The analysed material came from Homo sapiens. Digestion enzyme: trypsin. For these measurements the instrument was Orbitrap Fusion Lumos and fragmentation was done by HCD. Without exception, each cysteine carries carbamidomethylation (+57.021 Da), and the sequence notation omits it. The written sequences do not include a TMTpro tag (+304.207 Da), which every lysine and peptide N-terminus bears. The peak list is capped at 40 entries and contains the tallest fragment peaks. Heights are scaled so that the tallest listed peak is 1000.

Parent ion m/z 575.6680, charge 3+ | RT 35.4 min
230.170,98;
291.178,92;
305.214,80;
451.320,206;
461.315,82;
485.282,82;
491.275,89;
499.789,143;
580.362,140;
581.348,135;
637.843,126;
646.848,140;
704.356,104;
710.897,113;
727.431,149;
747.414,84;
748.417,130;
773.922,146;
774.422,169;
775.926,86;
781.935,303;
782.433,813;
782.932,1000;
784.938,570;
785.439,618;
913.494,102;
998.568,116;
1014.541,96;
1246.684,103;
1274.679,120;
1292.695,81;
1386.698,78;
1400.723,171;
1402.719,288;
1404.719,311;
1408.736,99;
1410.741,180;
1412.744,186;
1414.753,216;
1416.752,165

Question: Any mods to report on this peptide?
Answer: No, none.

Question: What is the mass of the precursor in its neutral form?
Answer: 1723.982 Da, obtained as 3 × (m/z − 1.00728).

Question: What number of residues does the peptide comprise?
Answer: The peptide is 9 residues long.

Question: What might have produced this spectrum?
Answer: RHLTGEFEK
Estimated probability: 0.99

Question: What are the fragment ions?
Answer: 291.178: b(2)-NH3++; 305.214: tag ion; 451.320: y(1); 461.315: b(1); 491.275: b(6)-NH3++; 499.789: b(6)++; 580.362: y(2); 581.348: b(2)-NH3; 637.843: b(8)++; 727.431: y(3); 913.494: y(5); 998.568: b(6); 1014.541: y(6); 1246.684: y(8)-H2O; 1274.679: b(8)

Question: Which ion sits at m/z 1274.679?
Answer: That peak, m/z 1274.679, is b(8): the first 8 residues (RHLTGEFE), charge 1+.

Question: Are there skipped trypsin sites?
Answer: 1; cleavage was missed after R1.

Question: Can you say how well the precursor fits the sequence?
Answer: The error is -2.6 ppm, given a calculated m/z of 575.6695.